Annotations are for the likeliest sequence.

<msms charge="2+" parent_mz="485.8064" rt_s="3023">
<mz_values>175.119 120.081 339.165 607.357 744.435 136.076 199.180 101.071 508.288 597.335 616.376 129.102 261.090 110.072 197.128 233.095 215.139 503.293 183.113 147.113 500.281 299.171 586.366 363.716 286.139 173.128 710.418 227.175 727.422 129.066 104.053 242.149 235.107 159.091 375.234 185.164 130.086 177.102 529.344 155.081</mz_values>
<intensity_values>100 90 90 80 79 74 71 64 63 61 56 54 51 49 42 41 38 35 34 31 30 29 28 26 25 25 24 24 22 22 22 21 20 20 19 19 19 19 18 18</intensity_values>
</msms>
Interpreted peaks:
| m/z | ion |
|---|---|
| 101.07 | Q immonium |
| 175.12 | y1 |
| 199.18 | a2 |
| 227.18 | b2 |
| 363.72 | y6-H2O++ |
| 375.23 | y3 |
| 503.29 | y4 |
| 616.38 | y5 |
| 744.44 | y6 |
Best candidate: LLQIQSLR
Certainty: very strong
Close rivals: n/a
Mods: none; Elemental formula: C43H79N13O12; Calculated mass: 969.5971 Da; Error: +1.2 ppm; Backbone bonds with an ion: 5 of 7; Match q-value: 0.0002; Protein match: RE59232p (CG7477, Q9VEG8); Protein positions: 212-219; Measured neutral mass: 969.598 Da; Order not fixed by the main ion series: S6-L7

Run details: The sample is from Drosophila melanogaster. The sample was digested using trypsin. How were the spectra acquired? On Q Exactive, using HCD.